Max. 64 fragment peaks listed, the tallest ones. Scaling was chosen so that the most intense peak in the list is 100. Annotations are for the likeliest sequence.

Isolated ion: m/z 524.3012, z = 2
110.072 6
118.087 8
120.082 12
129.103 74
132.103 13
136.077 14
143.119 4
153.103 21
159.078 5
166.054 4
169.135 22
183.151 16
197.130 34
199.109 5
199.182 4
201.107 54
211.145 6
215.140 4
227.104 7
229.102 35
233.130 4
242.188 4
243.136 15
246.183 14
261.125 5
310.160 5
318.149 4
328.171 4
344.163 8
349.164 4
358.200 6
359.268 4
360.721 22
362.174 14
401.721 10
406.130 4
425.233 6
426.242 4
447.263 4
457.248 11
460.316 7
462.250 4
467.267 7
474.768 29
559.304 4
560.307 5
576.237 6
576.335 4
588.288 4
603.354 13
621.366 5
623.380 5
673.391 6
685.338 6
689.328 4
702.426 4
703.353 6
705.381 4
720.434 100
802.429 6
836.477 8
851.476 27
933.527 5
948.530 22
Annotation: 118.087 = y1; 246.183 = y2; 359.268 = y3; 460.316 = y4; 623.380 = y5; 720.434 = y6; 360.721 = y6^2+; 851.476 = y7; 426.242 = y7^2+; 948.530 = y8; 474.768 = y8^2+; 197.130 = b2; 328.171 = b3; 588.288 = b5; 802.429 = b7; 702.426 = y6-H2O; 310.160 = b3-H2O; 457.248 = b8-NH3^2+; 169.135 = a2; 201.107 = internal PM-CO; 215.140 = internal TL; 229.102 = internal PM; 233.130 = internal PY-CO; 242.188 = internal LK; 261.125 = internal PY; 344.163 = internal PYT-H2O; 362.174 = internal PYT; 603.354 = internal PYTLK; 703.353 = internal PMPYTL; 136.077 = immonium Y
Interpretation: VPMPYTLKV (high, 99%)
Share of listed intensity explained: 63%
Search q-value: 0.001
Protein match: Neutrophil cytosol factor 2 (NCF2, P19878)
Residues: 348-356

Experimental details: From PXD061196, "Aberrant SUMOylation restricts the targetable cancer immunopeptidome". The sample originates from Homo sapiens. Sample details: strain: Karpas-1106P; material: cells (cell line); health: primary mediastinal large B-cell lymphoma; extract: HLA class-I bound peptides (W6/32 immunopurification). Protease: none. Acquired on Q Exactive with HCD.